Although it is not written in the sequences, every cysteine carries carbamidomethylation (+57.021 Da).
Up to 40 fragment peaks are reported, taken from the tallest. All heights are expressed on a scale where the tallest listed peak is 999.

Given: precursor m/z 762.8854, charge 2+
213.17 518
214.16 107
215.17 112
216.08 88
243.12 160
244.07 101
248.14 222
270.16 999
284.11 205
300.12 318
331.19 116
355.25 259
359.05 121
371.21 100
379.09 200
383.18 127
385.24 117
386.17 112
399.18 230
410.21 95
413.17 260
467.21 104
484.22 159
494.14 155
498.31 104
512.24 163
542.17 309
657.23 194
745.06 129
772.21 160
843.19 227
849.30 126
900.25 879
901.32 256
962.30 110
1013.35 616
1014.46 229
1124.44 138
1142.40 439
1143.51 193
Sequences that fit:
1. VLGLELGADDYMTK: 99%
Modified residues: none; Chemical formula: C67H109N15O23S; Precursor mass error: +1.4 ppm; Share of listed intensity explained: 71%; Backbone bonds with an ion: 11 of 13; Source protein: Alkaline phosphatase synthesis transcriptional regulatory protein PhoP (phoP, P13792); Residues: 90-103; Observed mass: 1523.756 Da; Order not shown by the fragments: V1-L2, T13-K14
Fragment annotation:
| m/z | ion |
|---|---|
| 213.17 | b2+ |
| 248.14 | y2+ |
| 270.16 | b3+ |
| 355.25 | a4+ |
| 379.09 | y3+ |
| 383.18 | b4+ |
| 484.22 | a5+ |
| 494.14 | b5-H2O+ |
| 498.31 | y9-H2O++ |
| 512.24 | b5+ |
| 542.17 | y4+ |
| 657.23 | y5+ |
| 772.21 | y6+ |
| 843.19 | y7+ |
| 900.25 | y8+ |
| 901.32 | y8+ isotope |
| 1013.35 | y9+ |
| 1014.46 | y9+ isotope |
| 1124.44 | y10-H2O+ |
| 1142.40 | y10+ |
| 1143.51 | y10+ isotope |

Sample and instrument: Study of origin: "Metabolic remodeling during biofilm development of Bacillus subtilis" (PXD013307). The sample comes from Bacillus subtilis subsp. subtilis NCIB 3610 = ATCC 6051 = DSM 10. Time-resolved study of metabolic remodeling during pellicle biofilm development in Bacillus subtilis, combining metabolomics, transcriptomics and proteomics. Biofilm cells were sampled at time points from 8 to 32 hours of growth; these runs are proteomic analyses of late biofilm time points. Enzymatic digestion was performed using trypsin. These are HCD spectra. Fragment masses are of low resolution, good to about 0.5 m/z.